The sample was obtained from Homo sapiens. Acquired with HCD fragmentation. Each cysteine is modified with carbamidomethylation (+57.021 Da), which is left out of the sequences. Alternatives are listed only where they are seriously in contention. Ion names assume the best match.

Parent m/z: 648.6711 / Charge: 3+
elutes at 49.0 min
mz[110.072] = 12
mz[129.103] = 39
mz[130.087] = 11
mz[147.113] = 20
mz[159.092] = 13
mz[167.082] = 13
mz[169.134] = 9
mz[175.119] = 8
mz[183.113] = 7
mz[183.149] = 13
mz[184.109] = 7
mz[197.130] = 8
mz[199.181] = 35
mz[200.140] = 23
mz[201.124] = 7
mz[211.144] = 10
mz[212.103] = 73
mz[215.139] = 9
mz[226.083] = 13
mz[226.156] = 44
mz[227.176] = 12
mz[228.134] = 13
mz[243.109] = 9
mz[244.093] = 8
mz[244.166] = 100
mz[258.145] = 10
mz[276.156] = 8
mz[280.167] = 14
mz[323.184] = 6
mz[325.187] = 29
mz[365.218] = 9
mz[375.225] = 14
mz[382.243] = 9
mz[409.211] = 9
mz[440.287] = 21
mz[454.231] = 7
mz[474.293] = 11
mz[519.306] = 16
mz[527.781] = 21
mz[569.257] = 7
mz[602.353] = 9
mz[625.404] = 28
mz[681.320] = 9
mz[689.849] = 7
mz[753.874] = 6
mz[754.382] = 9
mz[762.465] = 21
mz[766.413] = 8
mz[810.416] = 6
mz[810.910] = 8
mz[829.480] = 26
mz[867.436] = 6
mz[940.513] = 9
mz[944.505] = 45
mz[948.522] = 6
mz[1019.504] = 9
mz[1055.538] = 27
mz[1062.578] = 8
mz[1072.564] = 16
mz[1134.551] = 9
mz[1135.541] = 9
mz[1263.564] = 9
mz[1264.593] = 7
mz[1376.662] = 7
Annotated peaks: 147.113: y1 +K, 244.166: y2 +P, 440.287: y4 +PV, 625.404: y6 +GK, 762.465: y7 +H, 1062.578: y9 +NW, 753.874: y13 2+, 810.416: y14 2+ +I, 867.436: y15 2+ +N, 211.144: b2 +IP, 325.187: b3 +N, 129.103: y1-H2O, 130.087: y1-NH3, 226.156: y2-H2O, 183.149: a2, 323.184: internal HGK, 382.243: internal GKPV, 454.231: internal PNIE, 569.257: internal PNIED, 110.072: immonium H, 159.092: immonium W, 754.382: y13 2+ M+1
Rank 1: IPNIEDAENWHGKPVPK
Match probability: 99%
Error: +0.7 ppm | Protein match: Transketolase-like protein 2 (TKTL2, Q9H0I9) | Residues: 252-268 | Species: Homo sapiens